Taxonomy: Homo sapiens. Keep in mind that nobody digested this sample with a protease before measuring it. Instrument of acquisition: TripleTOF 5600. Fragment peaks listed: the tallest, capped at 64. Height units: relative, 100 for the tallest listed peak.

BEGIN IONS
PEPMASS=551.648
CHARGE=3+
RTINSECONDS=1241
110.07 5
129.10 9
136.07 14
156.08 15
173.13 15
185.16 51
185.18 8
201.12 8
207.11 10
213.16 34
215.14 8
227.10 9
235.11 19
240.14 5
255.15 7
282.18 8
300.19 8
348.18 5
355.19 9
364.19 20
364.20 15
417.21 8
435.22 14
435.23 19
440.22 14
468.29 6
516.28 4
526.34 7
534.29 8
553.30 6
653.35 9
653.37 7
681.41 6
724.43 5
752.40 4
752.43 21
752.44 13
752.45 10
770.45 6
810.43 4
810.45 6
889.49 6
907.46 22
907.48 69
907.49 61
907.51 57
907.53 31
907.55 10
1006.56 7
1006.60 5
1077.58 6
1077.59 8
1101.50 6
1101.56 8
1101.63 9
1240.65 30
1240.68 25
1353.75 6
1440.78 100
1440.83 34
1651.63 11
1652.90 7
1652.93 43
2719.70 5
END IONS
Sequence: LVSIYAVPEKIGQVH
Probability correct: 99%
Mods: none
Intensity explained: 43%
Bonds covered: 12 of 14
Protein: Leucyl-cystinyl aminopeptidase (LNPEP, Q9UIQ6)
Location: 377-391
Protein's organism: Homo sapiens
Neutral mass: 1651.922 Da
Peak labels:
imm. Y 136.07
y1 156.08
a2 185.16
b2 213.16
y2 255.15
b3-H2O 282.18
b3 300.19
int SIY 364.19
y4 440.22
y5 553.30
y6 681.41
y7 810.45
y8-H2O 889.49
y8 907.49
y9 1006.56
y10 1077.59
y11 1240.68
y12 1353.75
y13 1440.78
precursor 1652.93